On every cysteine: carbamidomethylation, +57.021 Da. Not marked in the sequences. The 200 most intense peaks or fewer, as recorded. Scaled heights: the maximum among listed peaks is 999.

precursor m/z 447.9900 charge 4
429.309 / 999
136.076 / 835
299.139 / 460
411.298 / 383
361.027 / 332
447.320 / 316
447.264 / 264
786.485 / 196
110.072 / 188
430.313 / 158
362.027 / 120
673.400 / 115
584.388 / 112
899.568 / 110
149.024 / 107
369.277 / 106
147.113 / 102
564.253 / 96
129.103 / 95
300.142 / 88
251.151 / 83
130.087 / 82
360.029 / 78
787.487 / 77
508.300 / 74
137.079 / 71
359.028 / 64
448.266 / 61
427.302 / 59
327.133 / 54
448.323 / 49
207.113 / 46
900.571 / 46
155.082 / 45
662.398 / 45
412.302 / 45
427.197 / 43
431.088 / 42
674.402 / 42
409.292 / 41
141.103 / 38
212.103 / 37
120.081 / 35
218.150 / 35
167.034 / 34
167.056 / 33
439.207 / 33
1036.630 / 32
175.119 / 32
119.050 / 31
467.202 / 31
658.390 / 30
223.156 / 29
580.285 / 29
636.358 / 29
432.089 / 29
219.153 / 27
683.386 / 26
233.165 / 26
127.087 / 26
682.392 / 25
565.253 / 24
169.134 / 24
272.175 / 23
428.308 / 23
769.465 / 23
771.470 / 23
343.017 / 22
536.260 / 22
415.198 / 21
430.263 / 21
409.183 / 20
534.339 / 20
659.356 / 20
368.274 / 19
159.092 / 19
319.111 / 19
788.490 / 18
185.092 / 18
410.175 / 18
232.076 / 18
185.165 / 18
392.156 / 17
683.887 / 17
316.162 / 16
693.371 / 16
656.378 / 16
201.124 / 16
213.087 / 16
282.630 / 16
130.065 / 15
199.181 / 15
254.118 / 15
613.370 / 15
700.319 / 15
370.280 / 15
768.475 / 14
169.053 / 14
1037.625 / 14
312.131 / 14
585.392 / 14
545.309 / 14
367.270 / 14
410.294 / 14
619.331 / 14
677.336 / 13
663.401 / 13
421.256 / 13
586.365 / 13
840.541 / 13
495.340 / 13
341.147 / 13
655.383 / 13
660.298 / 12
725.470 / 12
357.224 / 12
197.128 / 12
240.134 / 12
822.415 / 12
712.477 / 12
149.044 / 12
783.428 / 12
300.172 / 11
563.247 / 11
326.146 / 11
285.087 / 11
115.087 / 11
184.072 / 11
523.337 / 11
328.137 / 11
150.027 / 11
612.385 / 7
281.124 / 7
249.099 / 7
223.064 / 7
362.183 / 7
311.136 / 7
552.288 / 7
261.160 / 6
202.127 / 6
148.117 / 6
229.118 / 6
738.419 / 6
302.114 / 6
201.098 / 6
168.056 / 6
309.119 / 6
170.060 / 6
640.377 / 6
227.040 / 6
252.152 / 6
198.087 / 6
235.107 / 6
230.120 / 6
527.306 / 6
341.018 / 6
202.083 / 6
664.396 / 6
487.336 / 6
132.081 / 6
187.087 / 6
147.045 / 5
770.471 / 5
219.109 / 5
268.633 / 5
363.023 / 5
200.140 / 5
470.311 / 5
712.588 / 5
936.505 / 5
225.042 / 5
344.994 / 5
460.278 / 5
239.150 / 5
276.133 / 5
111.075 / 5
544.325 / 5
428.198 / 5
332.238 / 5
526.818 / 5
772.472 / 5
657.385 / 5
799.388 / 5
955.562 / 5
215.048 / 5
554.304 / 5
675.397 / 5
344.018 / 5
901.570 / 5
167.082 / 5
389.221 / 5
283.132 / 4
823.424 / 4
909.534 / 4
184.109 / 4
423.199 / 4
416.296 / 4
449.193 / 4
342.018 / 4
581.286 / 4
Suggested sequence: YYPGGSQHLISRPSVK (firm)
PTMs: none
Protein match: Kinase D-interacting substrate of 220 kDa (KIDINS220, Q9ULH0)
Position in protein: 1150-1165
Taxon: Homo sapiens
Order taken from the database: G4-Q7, P13-V15
Ions assigned: imm(H) at 110.072; imm(H) iso1 at 111.075; y1-H2O at 129.103; y1-NH3 at 130.087; imm(Y) at 136.076; imm(Y) iso1 at 137.079; y1 at 147.113; y1 iso1 at 148.117; int(GGS-H2O) at 184.072; int(GGS) at 202.083; int(PGG) at 212.103; a2 at 299.139; a2 iso1 at 300.142; b2-H2O at 309.119; b2 at 327.133; b2 iso1 at 328.137; int(ISR) at 357.224; int(PGGSQ) at 427.197; int(PGGSQ) iso1 at 428.198; y4 at 430.263; int(LISR) at 470.311; int(PGGSQH) at 564.253; int(PGGSQH) iso1 at 565.253; y5 at 586.365; y6-H2O at 655.383; y6-NH3 at 656.378; y6-NH3 iso1 at 657.385; y6 at 673.400; y6 iso1 at 674.402; y13++ at 683.386; y13++ iso1 at 683.887; y7-H2O at 768.475; y7-NH3 at 769.465; y7-NH3 iso1 at 770.471; y7 at 786.485; y7 iso1 at 787.487; y7 iso2 at 788.490; y8 at 899.568; y8 iso1 at 900.571; y8 iso2 at 901.570; y9 at 1036.630; y9 iso1 at 1037.625

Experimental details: The sample is from Homo sapiens. The sample: strain: HEK293T; material: cells; method: Q Exactive, data-dependent MS/MS. Enzyme: trypsin. Ions fragmented via HCD.